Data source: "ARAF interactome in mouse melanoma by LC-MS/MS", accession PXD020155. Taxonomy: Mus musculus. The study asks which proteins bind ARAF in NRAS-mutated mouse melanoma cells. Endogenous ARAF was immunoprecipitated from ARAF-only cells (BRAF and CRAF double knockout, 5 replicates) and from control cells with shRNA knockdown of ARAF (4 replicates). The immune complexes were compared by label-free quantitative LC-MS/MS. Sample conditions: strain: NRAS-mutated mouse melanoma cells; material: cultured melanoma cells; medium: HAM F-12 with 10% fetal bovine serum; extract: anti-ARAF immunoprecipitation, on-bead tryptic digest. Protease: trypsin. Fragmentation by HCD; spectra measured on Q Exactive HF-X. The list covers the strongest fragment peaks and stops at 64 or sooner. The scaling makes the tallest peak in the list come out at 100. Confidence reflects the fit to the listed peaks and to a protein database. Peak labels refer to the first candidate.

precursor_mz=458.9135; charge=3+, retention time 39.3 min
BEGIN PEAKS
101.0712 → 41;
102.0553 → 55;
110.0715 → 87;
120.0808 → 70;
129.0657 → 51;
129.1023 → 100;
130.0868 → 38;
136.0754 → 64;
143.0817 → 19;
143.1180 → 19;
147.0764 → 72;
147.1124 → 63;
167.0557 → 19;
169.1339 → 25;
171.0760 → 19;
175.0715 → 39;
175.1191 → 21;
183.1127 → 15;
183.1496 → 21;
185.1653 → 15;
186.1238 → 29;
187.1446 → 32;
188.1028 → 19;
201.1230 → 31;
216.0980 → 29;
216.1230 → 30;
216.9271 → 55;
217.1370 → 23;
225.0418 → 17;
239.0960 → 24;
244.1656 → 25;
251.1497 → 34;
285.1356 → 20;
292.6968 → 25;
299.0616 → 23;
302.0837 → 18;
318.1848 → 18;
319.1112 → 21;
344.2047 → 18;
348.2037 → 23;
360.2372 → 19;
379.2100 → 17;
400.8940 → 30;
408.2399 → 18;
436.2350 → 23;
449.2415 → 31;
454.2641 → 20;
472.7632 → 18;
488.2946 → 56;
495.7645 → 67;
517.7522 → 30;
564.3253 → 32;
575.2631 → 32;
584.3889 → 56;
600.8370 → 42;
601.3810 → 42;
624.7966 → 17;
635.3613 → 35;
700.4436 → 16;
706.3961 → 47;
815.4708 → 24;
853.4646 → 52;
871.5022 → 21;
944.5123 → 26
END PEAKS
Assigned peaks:
110.0715  imm(H)
120.0808  imm(F)
129.1023  y1-18
130.0868  y1-17
147.0764  a2
147.1124  y1
175.0715  b2
318.1848  y6^2
348.2037  internal-PLH
360.2372  y3
400.8940  y11^3
495.7645  y9^2
564.3253  y5
600.8370  y11^2
635.3613  y6
706.3961  y7
853.4646  y8
Hits:
1. SSPLHFAAGFGRK, very high
Mods: none
Elemental formula: C63H95N19O16
Calculated monoisotopic mass: 1373.7204 Da
Bond coverage: 8 of 12
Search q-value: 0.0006
Protein's organism: Mus musculus
Observed mass: 1373.719 Da